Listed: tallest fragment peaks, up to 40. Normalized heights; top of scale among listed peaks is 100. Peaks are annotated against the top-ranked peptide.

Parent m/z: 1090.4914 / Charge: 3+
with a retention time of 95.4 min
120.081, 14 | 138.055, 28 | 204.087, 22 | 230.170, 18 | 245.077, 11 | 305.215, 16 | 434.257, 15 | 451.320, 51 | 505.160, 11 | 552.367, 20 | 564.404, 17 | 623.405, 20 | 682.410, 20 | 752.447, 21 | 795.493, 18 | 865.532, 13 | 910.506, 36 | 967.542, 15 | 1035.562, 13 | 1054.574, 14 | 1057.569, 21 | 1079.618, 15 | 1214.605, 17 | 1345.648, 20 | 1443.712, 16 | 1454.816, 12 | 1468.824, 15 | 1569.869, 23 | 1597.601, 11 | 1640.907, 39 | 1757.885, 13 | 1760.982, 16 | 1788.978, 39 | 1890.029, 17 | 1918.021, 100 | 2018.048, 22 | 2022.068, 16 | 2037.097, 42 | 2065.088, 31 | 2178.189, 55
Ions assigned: 120.081: imm. F | 305.215: cleaved tag | 451.320: y1+ | 505.160: b4+ | 564.404: y2+ | 910.506: y5+ | 1054.574: y15-H2O++ | 1057.569: y6+ | 1597.601: b13+ | 2022.068: y14-NH3+
Ranked matches:
  (+42.01)-MEDSMDM(+15.99)DMSPLRPQNYLFGC(+57.02)ELK(+304.21) [unlikely]
  (+42.01)-MEDSM(+15.99)DMDMSPLRPQNYLFGC(+57.02)ELK(+304.21) [unlikely]
  (+42.01)-MEDSMDMDM(+15.99)SPLRPQNYLFGC(+57.02)ELK(+304.21) [unlikely]
The peaks do not settle the modification site.
Protein match: Nucleophosmin (Npm1, P13084) | Position in protein: 1-24 | Observed mass: 3268.452 Da

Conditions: The analysed material came from Rattus norvegicus. Sample details: material: hippocampus; time: aged (70 weeks old at start); tmt mix: ethanol gavage and water gavage rats; fraction: 20. The sample was digested using trypsin. The instrument was Q Exactive HF.